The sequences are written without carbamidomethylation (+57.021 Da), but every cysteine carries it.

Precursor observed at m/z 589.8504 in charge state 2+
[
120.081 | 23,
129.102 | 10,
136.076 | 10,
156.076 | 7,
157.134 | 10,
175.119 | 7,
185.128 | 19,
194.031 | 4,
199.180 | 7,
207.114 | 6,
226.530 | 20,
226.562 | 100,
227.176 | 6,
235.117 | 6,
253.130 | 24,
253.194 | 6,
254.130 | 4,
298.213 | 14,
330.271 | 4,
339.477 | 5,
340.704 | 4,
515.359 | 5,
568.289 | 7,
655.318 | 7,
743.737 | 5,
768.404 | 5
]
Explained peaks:
- 156.076: y1
- 253.130: y2
- 568.289: y5
- 655.318: y6
- 768.404: y7
- 185.128: b2
- 298.213: b3
- 235.117: y2-H2O
- 157.134: a2
- 120.081: immonium F
Peptide call: IALIISPFAPH
Match probability: 80%
Other possibilities: LALILSPFAPH [20%]
These differ only by I and L, which have the same mass.
Measured neutral mass: 1177.686 Da

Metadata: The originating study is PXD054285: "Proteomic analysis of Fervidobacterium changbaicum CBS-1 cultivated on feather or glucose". Origin (species): Fervidobacterium changbaicum. Experimental condition: strain: CBS-1; genome: CP026721. Proteins were digested with trypsin. The peptides were measured on Orbitrap Exploris 480.